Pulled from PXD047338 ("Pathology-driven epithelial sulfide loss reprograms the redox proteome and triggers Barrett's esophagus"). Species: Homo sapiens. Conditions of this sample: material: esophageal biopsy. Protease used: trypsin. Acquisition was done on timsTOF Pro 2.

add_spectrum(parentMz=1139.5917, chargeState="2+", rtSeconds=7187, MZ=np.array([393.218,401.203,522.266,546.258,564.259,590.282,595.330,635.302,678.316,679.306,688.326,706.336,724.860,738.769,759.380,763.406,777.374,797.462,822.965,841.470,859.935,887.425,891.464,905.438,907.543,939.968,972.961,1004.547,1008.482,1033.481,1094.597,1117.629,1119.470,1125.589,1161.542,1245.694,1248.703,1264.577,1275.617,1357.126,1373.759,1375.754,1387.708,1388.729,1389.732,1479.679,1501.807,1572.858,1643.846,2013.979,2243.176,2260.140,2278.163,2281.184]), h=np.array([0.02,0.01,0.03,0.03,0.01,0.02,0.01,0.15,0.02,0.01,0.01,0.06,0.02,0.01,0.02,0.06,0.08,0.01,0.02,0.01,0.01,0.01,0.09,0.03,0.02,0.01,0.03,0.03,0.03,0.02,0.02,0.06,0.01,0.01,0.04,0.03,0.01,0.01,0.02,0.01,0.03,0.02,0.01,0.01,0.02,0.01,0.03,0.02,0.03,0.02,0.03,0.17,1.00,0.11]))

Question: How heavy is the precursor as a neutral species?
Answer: Evaluating 2 × (m/z − 1.00728) gives 2277.169 Da.

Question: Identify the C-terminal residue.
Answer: Arginine, written R.

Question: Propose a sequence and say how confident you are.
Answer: AYTEVAAAQQQLLQQLEFAR
Conf.: 99%

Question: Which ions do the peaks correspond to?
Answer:
y3: 393.218
int. TEVA: 401.203
y4: 522.266
b5-H2O: 546.258
b5: 564.259
b6: 635.302
b7-H2O: 688.326
b7: 706.336
b8-H2O: 759.380
y6: 763.406
b8: 777.374
b9-H2O: 887.425
y7: 891.464
b9: 905.438
y8: 1004.547
b10: 1033.481
y9: 1117.629
b11: 1161.542
y10: 1245.694
y11: 1373.759
b13: 1387.708
y12: 1501.807
y13: 1572.858
b15: 1643.846
precursor: 2278.163